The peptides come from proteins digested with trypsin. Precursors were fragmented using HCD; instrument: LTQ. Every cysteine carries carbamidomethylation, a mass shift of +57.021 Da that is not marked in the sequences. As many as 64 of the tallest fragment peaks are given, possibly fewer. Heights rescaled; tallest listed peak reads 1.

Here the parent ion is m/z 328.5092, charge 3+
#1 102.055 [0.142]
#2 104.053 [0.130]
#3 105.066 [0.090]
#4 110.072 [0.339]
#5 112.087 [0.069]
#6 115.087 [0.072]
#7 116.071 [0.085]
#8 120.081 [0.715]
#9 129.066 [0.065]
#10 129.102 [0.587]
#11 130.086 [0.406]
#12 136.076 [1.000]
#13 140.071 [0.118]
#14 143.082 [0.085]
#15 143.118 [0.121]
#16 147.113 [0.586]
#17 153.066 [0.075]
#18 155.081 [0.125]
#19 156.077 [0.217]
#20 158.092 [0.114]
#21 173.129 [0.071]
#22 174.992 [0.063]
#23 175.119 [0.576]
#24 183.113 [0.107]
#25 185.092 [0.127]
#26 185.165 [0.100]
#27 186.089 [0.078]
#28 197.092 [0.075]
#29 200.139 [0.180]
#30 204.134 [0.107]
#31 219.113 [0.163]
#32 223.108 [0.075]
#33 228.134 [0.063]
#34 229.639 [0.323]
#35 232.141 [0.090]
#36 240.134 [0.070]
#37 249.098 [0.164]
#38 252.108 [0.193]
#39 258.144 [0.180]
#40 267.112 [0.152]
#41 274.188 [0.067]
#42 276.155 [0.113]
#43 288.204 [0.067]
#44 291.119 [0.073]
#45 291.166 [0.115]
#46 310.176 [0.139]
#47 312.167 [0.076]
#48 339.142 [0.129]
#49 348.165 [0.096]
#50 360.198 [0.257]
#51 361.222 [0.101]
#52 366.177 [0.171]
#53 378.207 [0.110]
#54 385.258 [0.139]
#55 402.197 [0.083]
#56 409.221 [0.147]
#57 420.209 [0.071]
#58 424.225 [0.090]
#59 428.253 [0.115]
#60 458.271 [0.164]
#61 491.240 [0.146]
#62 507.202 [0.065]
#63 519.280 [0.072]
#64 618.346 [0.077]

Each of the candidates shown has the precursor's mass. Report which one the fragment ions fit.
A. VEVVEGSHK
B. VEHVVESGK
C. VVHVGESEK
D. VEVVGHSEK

B

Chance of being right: 99%
Fragment matches: y1 = 147.113, y2 = 204.134, y3 = 291.166, y4 = 420.209, y5 = 519.280, y6 = 618.346, y7(2+) = 378.207, b3 = 366.177, y1-18 = 129.102, y1-17 = 130.086, y4-18 = 402.197, b3-18 = 348.165, immonium E = 102.055, immonium H = 110.072